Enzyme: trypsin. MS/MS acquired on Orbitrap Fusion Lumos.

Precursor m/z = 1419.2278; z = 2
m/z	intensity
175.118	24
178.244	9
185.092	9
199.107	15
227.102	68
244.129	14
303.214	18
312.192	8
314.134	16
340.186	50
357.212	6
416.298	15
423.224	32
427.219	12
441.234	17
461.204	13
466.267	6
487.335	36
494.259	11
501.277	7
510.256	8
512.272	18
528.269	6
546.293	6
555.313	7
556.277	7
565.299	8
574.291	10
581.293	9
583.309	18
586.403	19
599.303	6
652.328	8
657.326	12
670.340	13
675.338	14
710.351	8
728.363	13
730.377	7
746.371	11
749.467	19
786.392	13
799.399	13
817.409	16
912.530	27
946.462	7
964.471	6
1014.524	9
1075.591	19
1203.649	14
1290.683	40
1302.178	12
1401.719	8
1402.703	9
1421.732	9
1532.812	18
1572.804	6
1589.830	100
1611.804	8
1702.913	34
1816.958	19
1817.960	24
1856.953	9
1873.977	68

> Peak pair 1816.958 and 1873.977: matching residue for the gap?
Measured gap 57.019 versus residue mass 57.021: a match to glycine (G).

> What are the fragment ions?
m/z 175.118: y1
m/z 303.214: y2
m/z 416.298: y3
m/z 487.335: y4
m/z 586.403: y5
m/z 749.467: y6
m/z 912.530: y7
m/z 1075.591: y8
m/z 1203.649: y9
m/z 1290.683: y10
m/z 1532.812: y12
m/z 1589.830: y13
m/z 1702.913: y14
m/z 1816.958: y15
m/z 1873.977: y16
m/z 1302.178: y23^2+
m/z 461.204: b4
m/z 574.291: b5
m/z 675.338: b6
m/z 746.371: b7
m/z 817.409: b8
m/z 964.471: b9
m/z 1402.703: y11-NH3
m/z 1572.804: y13-NH3
m/z 1856.953: y16-NH3
m/z 556.277: b5-H2O
m/z 657.326: b6-H2O
m/z 728.363: b7-H2O
m/z 799.399: b8-H2O
m/z 946.462: b9-H2O
m/z 546.293: a5
m/z 185.092: SP internal
m/z 199.107: PE-CO internal
m/z 227.102: PE internal
m/z 244.129: TAA internal
m/z 314.134: SPE internal
m/z 340.186: PEL internal
m/z 357.212: LTAA internal
m/z 427.219: SPEL internal
m/z 441.234: PELT internal
m/z 512.272: PELTA internal
m/z 583.309: PELTAA internal
m/z 1817.960: y15 isotope

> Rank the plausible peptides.
FSPELTAAFGNLGIESQYYYVAIKR (confidence 99%)

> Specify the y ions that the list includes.
y1, y2, y3, y4, y5, y6, y7, y8, y9, y10, y12, y13, y14, y15, y16 and y23.